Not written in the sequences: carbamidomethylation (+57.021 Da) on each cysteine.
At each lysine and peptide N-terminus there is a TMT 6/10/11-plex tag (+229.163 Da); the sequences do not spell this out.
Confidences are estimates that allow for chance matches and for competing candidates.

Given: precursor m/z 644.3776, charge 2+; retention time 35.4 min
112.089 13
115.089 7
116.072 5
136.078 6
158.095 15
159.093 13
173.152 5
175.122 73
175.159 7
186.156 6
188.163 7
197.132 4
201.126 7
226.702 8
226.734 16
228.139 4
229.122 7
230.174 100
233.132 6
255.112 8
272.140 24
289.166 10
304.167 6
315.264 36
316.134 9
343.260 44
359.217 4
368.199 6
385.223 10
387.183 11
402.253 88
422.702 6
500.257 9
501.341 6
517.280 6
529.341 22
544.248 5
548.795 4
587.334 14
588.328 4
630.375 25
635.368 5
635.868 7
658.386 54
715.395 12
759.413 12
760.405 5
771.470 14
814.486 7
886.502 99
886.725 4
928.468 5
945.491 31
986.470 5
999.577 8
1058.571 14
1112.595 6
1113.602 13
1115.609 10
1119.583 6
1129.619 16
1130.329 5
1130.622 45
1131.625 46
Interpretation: LWELDLNR
Match confidence: very high
Alternatives: none in contention
Elemental formula: C56[13C]4H95N14[15N]O16 | Monoisotopic mass: 1286.7186 Da | Share of listed intensity explained: 68% | Bond coverage: 7 of 7 | Neutral mass: 1286.741 Da | Stretches of unproven order: none
Matched peaks:
Imm-R-NH3 112.089
y1-NH3 158.095
Imm-W 159.093
y1 175.122
int LD-CO 201.126
int LN 228.139
int LD 229.122
intact tag 230.174
y2-NH3 272.140
y2 289.166
a1 315.264
int WE 316.134
b1 343.260
y3-NH3 385.223
y3 402.253
y4-NH3 500.257
a2 501.341
y4 517.280
b2 529.341
int WELD 544.248
parent-H2O++ 635.368
parent-NH3++ 635.868
b3 658.386
y6 759.413
y6 isotope 760.405
b4 771.470
b5 886.502
y7-NH3 928.468
y7 945.491
b6 999.577

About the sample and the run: The origin of the sample is Arabidopsis thaliana. The sample: material: whole seedlings. Protein cleavage by trypsin. Peptides were fragmented with HCD and the spectra were recorded on Q Exactive.